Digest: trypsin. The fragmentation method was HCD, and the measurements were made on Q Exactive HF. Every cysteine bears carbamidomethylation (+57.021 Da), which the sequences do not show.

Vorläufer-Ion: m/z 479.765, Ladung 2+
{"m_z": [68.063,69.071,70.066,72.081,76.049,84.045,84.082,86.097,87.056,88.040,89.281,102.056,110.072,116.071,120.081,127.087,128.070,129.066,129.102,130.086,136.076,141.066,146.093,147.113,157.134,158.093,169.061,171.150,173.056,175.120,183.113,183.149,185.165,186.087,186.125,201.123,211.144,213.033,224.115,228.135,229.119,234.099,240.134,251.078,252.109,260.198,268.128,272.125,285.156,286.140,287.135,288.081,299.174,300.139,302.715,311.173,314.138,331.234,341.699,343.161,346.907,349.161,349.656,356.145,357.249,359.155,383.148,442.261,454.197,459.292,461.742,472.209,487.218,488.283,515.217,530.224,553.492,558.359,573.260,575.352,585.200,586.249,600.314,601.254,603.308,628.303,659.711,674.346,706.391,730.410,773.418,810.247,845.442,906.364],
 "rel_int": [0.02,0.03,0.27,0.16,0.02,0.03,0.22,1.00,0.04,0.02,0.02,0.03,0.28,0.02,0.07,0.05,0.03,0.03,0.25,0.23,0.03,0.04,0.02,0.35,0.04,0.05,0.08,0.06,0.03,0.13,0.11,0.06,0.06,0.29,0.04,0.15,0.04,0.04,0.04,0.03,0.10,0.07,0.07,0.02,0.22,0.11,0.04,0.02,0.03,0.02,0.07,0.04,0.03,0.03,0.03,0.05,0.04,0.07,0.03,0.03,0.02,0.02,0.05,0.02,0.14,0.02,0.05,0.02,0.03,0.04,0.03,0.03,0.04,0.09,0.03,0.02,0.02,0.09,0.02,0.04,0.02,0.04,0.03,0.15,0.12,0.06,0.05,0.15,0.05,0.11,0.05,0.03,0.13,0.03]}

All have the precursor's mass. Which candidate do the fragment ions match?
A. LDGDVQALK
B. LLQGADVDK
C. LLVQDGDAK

A. Matched b and y fragment ions: 9 for A, 2 for B and 2 for C.

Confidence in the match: 0.99
Explained peaks:
86.097: imm(L/I)
147.113: y(1)
129.102: y(1)-H2O
130.086: y(1)-NH3
84.082: imm(K-NH3)
72.081: imm(V)
201.123: a(2)
845.442: y(8)
730.410: y(7)
260.198: y(2)
229.119: b(2)
558.359: y(5)
331.234: y(3)
459.292: y(4)
288.081: int(DGD)
268.128: b(3)-H2O
84.045: imm(Q-NH3)
299.174: int(VQA)
343.161: int(DVQ)
442.261: y(4)-NH3
286.140: b(3)
272.125: int(GDV)
88.040: imm(D)
Probably mixed in: GGHMFAPLK [z=2] - b(3) 252.109, y(3) 357.249, b(4) 383.148, y(5) 575.352, b(6) 601.254